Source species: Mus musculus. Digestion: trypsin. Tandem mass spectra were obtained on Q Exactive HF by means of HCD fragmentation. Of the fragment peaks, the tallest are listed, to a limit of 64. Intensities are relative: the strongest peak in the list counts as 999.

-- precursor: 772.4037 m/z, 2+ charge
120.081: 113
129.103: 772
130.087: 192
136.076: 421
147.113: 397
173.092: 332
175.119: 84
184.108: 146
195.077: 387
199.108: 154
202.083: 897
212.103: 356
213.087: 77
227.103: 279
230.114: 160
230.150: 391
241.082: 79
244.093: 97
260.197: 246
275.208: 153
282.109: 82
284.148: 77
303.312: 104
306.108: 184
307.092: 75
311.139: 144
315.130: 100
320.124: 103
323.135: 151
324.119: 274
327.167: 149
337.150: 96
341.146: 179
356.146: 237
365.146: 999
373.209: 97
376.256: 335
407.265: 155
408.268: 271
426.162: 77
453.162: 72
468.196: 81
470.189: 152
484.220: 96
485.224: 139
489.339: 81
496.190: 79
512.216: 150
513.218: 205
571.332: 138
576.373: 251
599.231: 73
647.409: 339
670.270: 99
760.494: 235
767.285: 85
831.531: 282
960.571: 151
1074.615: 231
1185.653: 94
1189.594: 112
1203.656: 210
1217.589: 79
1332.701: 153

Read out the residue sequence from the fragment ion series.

The precursor at m/z 772.4037, charge 2+, has a neutral mass of 1542.793 Da.

Reading from the C-terminal end, the y series starts at water plus a proton (19.018):
y1 147.113: +128.095 = K
y2 275.208: +128.095 = K
y3 376.256: +101.048 = T
y4 489.339: +113.083 = L/I
y5 576.373: +87.034 = S
y6 647.409: +71.036 = A
y7 760.494: +113.085 = L/I
y8 831.531: +71.037 = A
y9 960.571: +129.040 = E
y10 1074.615: +114.044 = N
y11 1203.656: +129.041 = E
y12 1332.701: +129.045 = E
From the last y ion up to MH+: 211.10 = a gap that fits N + P (order open)

b series, reading in from the N-terminus, initial value a proton (1.007):
b2 212.103: +211.096 = a gap that fits N + P (order open)
b3 341.146: +129.043 = E
b4 470.189: +129.043 = E

So far the sequence reads <211.096>EENEALASLTKK, with masses in place of the unread parts. L is written for L/I.

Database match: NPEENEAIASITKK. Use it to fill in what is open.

211.096 Da is NP, whose residues add up to 211.096.
Peptide mass: 1542.789 Da (calculated).

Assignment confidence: very high
Explained peaks: 129.10 is y1-H2O, 147.11 is y1, 195.08 is b2-NH3, 212.10 is b2, 647.41 is y6, 376.26 is y3, 831.53 is y8, 324.12 is b3-NH3, 576.37 is y5, 356.15 is internal-PEE, 760.49 is y7, 1074.62 is y10, 1203.66 is y11, 130.09 is y1-NH3, 341.15 is b3, 407.27 is y8-H2O^2, 1332.70 is y12, 275.21 is y2, 470.19 is b4, 323.14 is b3-H2O, 960.57 is y9, 184.11 is a2, 315.13 is internal-NEA, 670.27 is internal-PEENEA, 373.21 is internal-ASIT, 1185.65 is y11-H2O, 767.29 is b7-NH3, 489.34 is y4, 599.23 is internal-PEENE, 453.16 is b4-NH3